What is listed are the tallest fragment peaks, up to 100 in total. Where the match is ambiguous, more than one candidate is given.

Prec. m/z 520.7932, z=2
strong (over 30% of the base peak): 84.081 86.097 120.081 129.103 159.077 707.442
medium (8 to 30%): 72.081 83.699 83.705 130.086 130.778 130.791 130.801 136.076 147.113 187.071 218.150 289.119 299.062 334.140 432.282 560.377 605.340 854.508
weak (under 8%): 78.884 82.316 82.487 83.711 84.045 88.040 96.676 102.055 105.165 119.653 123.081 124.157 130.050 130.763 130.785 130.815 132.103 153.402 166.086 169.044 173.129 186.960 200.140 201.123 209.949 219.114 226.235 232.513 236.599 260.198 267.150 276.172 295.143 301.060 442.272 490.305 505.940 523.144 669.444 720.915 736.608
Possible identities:
1. DAFFKTLAK, secure, 99%
PTMs: none | Chemical formula: C50H77N11O13 | Theoretical neutral mass: 1039.5702 Da | Mass error: +1.6 ppm | Observed mass: 1039.572 Da | Order not shown by the fragments: D1-A2, T6-L7
Identified fragments:
- imm F, 120.081
- y6, 707.442
- y1-H2O, 129.103
- imm K-NH3, 84.081
- imm L/I, 86.097
- a2, 159.077
- y1, 147.113
- y1-NH3, 130.086
- y5, 560.377
- y7, 854.508
- y4, 432.282
- b2, 187.071
- b3, 334.140
- y2, 218.150
- int(FF-CO), 267.150
- a1, 88.040
- int(FK), 276.172
- y2-H2O, 200.140
- y2-NH3, 201.123
- int(FKTL), 490.305
- int(FF), 295.143
- int(AF), 219.114

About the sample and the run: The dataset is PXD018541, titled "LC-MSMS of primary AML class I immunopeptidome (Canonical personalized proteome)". The material is from Homo sapiens. The study sought tumor-specific antigens for an anti-leukemia vaccine by deep profiling of MHC class I-presented peptides from primary acute myeloid leukemia samples of 19 patients. Immunopeptidomes were searched against personalized canonical proteomes derived from each patient's RNA sequencing. One patient sample was expanded as a xenograft tumor in immunodeficient mice. Recorded for this sample: material: leukemic blasts; clinical group: acute myeloid leukemia; extract: MHC class I peptides. Measurement was carried out with no protease digestion. The experiment used Q Exactive HF as its mass spectrometer.